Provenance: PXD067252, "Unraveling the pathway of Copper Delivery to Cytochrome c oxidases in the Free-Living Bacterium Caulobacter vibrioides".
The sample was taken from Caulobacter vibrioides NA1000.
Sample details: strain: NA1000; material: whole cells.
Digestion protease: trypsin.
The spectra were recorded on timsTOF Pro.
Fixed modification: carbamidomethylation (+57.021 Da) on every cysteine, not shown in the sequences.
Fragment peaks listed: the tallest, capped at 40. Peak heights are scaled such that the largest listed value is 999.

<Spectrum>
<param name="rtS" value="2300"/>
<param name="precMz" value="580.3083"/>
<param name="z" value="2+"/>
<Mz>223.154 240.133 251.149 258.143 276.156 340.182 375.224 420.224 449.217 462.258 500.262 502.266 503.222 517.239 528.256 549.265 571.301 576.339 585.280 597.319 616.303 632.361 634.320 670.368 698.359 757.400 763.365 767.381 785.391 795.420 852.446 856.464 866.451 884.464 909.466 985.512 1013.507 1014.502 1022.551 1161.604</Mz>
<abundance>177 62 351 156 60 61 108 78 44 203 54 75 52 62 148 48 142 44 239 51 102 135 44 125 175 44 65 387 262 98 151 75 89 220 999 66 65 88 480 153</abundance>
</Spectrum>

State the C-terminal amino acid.
K, lysine.

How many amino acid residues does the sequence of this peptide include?
11 residues in total.

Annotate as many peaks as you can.
276.156 [y(2)+ +EK], 375.224 [y(3)+ +V], 462.258 [y(4)+ +S], 632.361 [y(6)+ +GL], 795.420 [y(7)+ +Y], 852.446 [y(8)+ +G], 909.466 [y(9)+ +G], 1022.551 [y(10)+ +L], 251.149 [b(2)+ +HL], 528.256 [b(5)+ +GGY], 585.280 [b(6)+ +G], 698.359 [b(7)+ +L], 785.391 [b(8)+ +S], 884.464 [b(9)+ +V], 1013.507 [b(10)+ +E], 258.143 [y(2)-H2O+], 767.381 [b(8)-H2O+], 866.451 [b(9)-H2O+], 223.154 [a(2)+], 500.262 [a(5)+], 670.368 [a(7)+], 757.400 [a(8)+], 856.464 [a(9)+], 985.512 [a(10)+], 571.301 [parent-H2O++]

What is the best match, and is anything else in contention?
  HLGGYGLSVEK (prob. 99%)

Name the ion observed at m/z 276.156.
m/z 276.156: y(2)+, the last 2 residues (EK), charge 1+.